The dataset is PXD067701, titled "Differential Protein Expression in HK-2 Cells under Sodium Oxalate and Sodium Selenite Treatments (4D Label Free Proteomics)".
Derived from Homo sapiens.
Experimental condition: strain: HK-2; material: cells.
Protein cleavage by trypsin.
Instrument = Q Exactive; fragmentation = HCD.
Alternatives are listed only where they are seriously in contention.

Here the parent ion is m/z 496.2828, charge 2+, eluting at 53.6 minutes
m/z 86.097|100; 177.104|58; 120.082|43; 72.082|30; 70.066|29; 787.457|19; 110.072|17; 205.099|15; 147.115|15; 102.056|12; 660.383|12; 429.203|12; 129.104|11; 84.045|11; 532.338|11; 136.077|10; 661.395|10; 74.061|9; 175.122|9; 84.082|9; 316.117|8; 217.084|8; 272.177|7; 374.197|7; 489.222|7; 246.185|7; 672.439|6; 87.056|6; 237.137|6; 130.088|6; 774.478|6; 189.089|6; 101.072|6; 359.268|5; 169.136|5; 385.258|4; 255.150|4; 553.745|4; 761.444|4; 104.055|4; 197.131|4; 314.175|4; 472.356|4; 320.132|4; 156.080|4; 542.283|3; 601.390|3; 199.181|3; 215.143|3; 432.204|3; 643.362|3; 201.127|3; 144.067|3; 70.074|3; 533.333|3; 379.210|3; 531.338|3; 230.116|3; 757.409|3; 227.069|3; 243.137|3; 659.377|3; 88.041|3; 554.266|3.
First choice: GFDAELIVK
Est. probability: 0.99
Lower-ranked matches: nothing close
Precursor error: +12.5 ppm | Share of listed intensity explained: 61% | Bonds covered: 7 of 8 | Observed mass: 990.551 Da | Residues whose order the peaks leave open: G1-F2
Peak identities: [(72.082, "imm V"), (84.045, "imm E-18"), (84.082, "imm K-17"), (86.097, "imm L/I"), (88.041, "imm D"), (102.056, "imm E"), (120.082, "imm F"), (129.104, "y1-18"), (130.088, "y1-17"), (147.115, "y1"), (177.104, "a2"), (205.099, "b2"), (215.143, "int EL-28"), (243.137, "int EL"), (246.185, "y2"), (314.175, "int AEL"), (316.117, "int DAE"), (320.132, "b3"), (359.268, "y3"), (429.203, "int DAEL"), (472.356, "y4"), (601.390, "y5"), (672.439, "y6"), (787.457, "y7")]